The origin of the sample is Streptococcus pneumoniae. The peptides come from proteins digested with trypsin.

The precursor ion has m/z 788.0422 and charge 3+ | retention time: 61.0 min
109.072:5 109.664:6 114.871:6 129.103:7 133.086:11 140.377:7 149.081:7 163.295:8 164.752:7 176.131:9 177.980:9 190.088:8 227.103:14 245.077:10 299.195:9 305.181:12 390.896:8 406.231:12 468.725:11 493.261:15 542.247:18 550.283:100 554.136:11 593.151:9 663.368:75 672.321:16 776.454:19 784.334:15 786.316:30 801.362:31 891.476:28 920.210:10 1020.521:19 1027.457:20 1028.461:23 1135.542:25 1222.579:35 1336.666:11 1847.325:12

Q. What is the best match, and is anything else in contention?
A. VLSNEEEPELSDEDLIGSTSAK [very high, 99%]

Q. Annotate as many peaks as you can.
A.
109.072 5 unknown
109.664 6 unknown
114.871 6 unknown
129.103 7 y1-18
133.086 11 unknown
140.377 7 unknown
149.081 7 unknown
163.295 8 unknown
164.752 7 unknown
176.131 9 unknown
177.980 9 unknown
190.088 8 unknown
227.103 14 internal EP
245.077 10 internal DE
299.195 9 unknown
305.181 12 y3
390.896 8 unknown
406.231 12 y4
468.725 11 unknown
493.261 15 y5
542.247 18 internal PELSD
550.283 100 y6
554.136 11 unknown
593.151 9 unknown
663.368 75 y7
672.321 16 b6
776.454 19 y8
784.334 15 b7-17
786.316 30 unknown
801.362 31 b7
891.476 28 y9
920.210 10 unknown
1020.521 19 y10
1027.457 20 b9
1028.461 23 b9 iso1
1135.542 25 y11
1222.579 35 y12
1336.666 11 unknown
1847.325 12 unknown

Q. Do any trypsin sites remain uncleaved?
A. There are none.

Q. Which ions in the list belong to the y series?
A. y3, y4, y5, y6, y7, y8, y9, y10, y11 and y12.

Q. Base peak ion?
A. m/z 550.283: y6, the last 6 residues (GSTSAK), charge 1+.

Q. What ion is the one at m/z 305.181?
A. m/z 305.181 is y3: the last 3 residues (SAK), charge 1+.